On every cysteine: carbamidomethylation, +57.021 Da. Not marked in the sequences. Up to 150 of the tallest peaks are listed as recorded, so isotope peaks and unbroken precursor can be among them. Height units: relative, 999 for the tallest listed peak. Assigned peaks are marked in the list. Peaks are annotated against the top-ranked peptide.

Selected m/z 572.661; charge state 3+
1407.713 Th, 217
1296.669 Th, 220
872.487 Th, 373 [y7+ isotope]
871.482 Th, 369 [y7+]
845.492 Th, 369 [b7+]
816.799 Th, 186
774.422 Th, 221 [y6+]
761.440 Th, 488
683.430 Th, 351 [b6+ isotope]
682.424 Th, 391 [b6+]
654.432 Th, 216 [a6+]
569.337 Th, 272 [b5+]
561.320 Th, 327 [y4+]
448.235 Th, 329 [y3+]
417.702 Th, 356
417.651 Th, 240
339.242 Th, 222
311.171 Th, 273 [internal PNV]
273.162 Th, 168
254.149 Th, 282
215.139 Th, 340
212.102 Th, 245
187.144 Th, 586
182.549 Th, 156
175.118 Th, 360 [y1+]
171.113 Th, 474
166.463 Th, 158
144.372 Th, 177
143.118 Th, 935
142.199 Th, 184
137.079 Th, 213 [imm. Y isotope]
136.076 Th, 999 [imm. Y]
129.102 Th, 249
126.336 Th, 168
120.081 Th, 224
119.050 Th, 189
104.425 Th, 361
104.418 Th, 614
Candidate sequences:
1. LREIGIYPNVLLCR [99%]
Modifications: only the fixed ones
Chemical formula: C77H130N22O20S
Intensity explained: 41%
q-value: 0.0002
Taxon: Bordetella bronchiseptica
Precursor neutral mass: 1714.961 Da

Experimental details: This sample is of Bordetella bronchiseptica origin. Experimental condition: material: cells; medium: Stainer-Scholte medium. The digest was prepared with trypsin. The spectra were recorded on Q Exactive.